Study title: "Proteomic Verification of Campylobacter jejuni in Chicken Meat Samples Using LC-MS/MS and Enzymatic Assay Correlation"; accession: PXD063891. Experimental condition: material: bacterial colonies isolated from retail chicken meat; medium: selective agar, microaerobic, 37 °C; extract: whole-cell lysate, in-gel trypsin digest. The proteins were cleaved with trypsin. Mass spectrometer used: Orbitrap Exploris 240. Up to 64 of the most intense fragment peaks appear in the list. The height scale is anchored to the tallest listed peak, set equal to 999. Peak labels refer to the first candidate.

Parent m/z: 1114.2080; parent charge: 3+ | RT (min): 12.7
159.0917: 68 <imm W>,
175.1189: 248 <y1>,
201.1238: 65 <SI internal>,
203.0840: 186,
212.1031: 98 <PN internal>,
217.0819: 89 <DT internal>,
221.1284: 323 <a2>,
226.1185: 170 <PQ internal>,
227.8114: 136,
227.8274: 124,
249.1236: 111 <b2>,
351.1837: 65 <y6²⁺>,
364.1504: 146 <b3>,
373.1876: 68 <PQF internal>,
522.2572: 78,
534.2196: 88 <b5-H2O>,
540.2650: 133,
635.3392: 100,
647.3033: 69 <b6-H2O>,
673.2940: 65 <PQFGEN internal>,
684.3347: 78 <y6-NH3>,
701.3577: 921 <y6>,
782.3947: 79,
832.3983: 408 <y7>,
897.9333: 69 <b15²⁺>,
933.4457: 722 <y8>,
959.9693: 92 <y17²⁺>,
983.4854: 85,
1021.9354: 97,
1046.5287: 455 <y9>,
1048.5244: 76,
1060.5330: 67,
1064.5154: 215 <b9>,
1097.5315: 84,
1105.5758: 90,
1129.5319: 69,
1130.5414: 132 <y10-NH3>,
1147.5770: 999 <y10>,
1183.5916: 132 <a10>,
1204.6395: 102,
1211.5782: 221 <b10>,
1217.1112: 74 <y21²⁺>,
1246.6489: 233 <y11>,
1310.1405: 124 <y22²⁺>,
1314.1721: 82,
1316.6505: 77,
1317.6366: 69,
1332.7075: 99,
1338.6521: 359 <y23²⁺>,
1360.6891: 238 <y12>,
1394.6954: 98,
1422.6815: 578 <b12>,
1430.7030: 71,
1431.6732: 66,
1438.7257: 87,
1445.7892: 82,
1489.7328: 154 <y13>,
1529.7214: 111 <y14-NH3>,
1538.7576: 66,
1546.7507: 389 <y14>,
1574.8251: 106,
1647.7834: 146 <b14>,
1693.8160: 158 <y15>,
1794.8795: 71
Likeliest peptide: TFDTSIGWRFPNPQFGENVTLTMPQTAER
Match confidence: 99%
Modifications: none; Calculated monoisotopic mass: 3339.5983 Da; Intensity explained: 78%; Bond coverage: 19 of 28; Neutral mass: 3339.602 Da; Order not shown by the fragments: T1-F2, T4-I6, P11-N12, P13-Q14, P24-E28